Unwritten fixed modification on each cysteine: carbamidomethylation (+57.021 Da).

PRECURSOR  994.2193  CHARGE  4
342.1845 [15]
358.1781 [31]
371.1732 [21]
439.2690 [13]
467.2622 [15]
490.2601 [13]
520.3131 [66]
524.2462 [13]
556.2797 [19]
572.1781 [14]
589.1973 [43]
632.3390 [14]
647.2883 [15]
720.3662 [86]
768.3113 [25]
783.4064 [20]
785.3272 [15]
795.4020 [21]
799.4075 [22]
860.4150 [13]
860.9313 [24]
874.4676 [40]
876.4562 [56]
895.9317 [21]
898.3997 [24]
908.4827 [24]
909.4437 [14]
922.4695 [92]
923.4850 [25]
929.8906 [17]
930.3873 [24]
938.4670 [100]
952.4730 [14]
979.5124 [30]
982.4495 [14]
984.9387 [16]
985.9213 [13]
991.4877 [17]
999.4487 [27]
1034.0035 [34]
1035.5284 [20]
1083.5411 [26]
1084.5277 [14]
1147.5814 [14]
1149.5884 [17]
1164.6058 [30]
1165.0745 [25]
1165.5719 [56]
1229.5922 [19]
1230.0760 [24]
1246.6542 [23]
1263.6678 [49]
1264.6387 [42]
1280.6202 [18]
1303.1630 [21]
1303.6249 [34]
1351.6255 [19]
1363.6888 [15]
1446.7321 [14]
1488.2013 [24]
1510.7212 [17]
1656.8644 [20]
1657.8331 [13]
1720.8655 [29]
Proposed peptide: QCADNPVLTPCIFEYVYLARPDSCIDGVPVYDAR (probable)
Chemical formula: C175H265N45O55S3 | Theoretical neutral mass: 3972.8485 Da | Error: -0.1 ppm | Share of listed intensity explained: 38% | From protein: Amidophosphoribosyltransferase (purF, Q1LKI9) | Location: 243-276 | Protein's organism: Cupriavidus metallidurans | Neutral mass: 3972.848 Da | Residues whose order the peaks leave open: Q1-N5, P6-V7, P10-F13, R20-D22, S23-I25, G27-V28, P29-V30, Y31-R34
Peak labels: internal PCI at 371.1732, y4 at 524.2462, b5-NH3 at 572.1781, b5 at 589.1973, internal PCIFE at 647.2883, y6 at 720.3662, b7-NH3 at 768.3113, b7 at 785.3272, y15 2+ at 860.4150, y8 at 876.4562, y16 2+ at 895.9317, b8 at 898.3997, y17 2+ at 952.4730, y9 at 991.4877, b9 at 999.4487, y18 2+ at 1034.0035, y19 2+ at 1083.5411, y20 2+ at 1165.0745, y20 2+ iso1 at 1165.5719, y21 2+ at 1229.5922, b22-NH3 2+ at 1303.6249, y12 at 1351.6255, y25 2+ at 1488.2013
Probable second peptide in the scan: GAGPALNDVLAGQVPIMVDNLPSSM[+15.9949]PYIK, 3+, precursor 995.18. Ions: b6 at 467.2622, y4 at 520.3131, b9 at 795.4020, b10 at 908.4827, y8 at 938.4670, b13 at 1164.6058, b14 at 1263.6678, y11 at 1280.6202, y13 at 1510.7212, y15 at 1720.8655

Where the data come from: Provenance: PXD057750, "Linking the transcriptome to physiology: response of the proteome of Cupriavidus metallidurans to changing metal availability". The sample analysed here came from Cupriavidus metallidurans CH34. Cupriavidus metallidurans CH34 and its plasmid-free derivative AE104 were challenged with a toxic metal mix or starved of metals with EDTA and compared with untreated controls. Label-free bottom-up proteomics measured the proteome changes after 3 hours (1.5 cell duplications), in soluble and membrane fractions. The sample: medium: Tris-buffered mineral salt medium with sodium gluconate. Cleaved with trypsin. These are HCD spectra acquired on Orbitrap Exploris 480.